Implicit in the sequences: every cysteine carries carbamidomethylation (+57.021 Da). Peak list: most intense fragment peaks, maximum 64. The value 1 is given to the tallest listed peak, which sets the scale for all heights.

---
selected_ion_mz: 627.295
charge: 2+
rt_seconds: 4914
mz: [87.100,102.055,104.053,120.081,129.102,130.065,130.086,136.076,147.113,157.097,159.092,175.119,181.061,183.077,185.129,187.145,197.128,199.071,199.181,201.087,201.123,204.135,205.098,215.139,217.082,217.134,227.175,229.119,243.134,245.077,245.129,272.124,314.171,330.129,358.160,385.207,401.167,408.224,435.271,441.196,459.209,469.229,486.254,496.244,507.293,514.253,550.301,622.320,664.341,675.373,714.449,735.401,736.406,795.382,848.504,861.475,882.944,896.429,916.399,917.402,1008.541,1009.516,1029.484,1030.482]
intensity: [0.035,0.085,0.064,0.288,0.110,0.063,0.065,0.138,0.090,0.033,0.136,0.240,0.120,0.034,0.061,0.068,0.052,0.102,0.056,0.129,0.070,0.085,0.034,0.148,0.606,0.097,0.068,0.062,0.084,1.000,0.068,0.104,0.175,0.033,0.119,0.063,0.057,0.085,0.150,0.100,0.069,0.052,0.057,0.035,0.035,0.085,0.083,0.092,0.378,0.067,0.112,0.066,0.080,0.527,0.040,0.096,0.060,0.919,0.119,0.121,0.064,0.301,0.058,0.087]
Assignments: 102.055 is imm E; 104.053 is imm M; 120.081 is imm F; 175.119 is y1; 187.145 is int(LT-CO); 197.128 is int(LT-H2O); 215.139 is int(LT); 217.082 is a2; 243.134 is int(EL); 245.077 is b2; 358.160 is b3; 435.271 is y3; 441.196 is b4-H2O; 459.209 is b4; 550.301 is y4; 664.341 is y5; 795.382 is y6; 896.429 is y7; 1009.516 is y8
Plausible peptides:
1. DELTMNDFLR - 99%
Calculated mass: 1252.5758 Da | Residues the ladder does not order: D1-E2, F8-L9

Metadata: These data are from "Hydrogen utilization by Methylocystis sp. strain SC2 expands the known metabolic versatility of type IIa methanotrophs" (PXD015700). Organism(s): Methylocystis hydrogenophila. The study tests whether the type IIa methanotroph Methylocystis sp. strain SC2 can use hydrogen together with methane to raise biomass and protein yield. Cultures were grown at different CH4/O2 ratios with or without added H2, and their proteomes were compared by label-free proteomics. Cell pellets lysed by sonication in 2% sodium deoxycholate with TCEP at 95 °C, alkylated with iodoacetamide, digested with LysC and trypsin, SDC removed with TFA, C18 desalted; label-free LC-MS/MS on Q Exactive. Digestion protease: trypsin. Analysis was carried out on Q Exactive.